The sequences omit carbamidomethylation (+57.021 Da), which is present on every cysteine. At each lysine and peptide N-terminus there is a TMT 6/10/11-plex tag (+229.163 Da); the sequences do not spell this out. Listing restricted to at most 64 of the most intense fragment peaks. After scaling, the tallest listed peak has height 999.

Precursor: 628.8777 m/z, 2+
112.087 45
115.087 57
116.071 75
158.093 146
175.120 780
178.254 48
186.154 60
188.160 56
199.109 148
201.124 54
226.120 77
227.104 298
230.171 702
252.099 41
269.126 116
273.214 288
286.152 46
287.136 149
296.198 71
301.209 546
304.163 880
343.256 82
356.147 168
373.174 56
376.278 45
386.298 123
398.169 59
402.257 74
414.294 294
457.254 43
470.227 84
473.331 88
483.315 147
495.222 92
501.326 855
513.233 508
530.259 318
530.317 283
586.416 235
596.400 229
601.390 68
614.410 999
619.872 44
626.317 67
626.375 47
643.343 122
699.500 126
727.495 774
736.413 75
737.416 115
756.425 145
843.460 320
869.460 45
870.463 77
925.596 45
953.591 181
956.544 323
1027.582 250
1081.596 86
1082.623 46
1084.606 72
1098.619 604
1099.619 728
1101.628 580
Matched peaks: y1 +R 175.120, y2 +E 304.163, y4 +PE 530.259, y5 +L 643.343, y6 +L 756.425, y7 +S 843.460, y8 +L 956.544, b1 +A 301.209, b2 +L 414.294, b3 +S 501.326, b4 +L 614.410, b5 +L 727.495, b7 +PE 953.591, y1-NH3 158.093, y2-H2O 286.152, y2-NH3 287.136, y4-NH3 513.233, y5-NH3 626.317, b3-H2O 483.315, b4-H2O 596.400, a1 273.214, a2 386.298, a3 473.331, a4 586.416, a5 699.500, a7 925.596, parent-H2O++ 619.872, int PE-CO 199.109, int LS 201.124, int PE 227.104, int PEE 356.147, imm R-NH3 112.087, tag ion 230.171
Sequences that fit:
#1 ALSLLPEER: near certain, 99%
Monoisotopic mass: 1255.7339 Da
Error: +5.5 ppm
Intensity explained: 71%
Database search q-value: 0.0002
Source protein: Flagellar assembly protein FliH (Dhaf_4148, B8FTR4)
Position in protein: 210-218
Observed mass: 1255.741 Da
Stretches of unproven order: P6-E7

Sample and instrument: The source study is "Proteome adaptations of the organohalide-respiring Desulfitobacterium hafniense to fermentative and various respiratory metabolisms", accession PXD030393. The sample comes from Desulfitobacterium hafniense DCB-2. Experimental condition: strain: DCB-2; material: cells; extract: OFF-Gel peptide fraction; fraction: 02. The proteins underwent trypsin digestion. The instrument in this experiment was Orbitrap Fusion Lumos; ions were fragmented by HCD.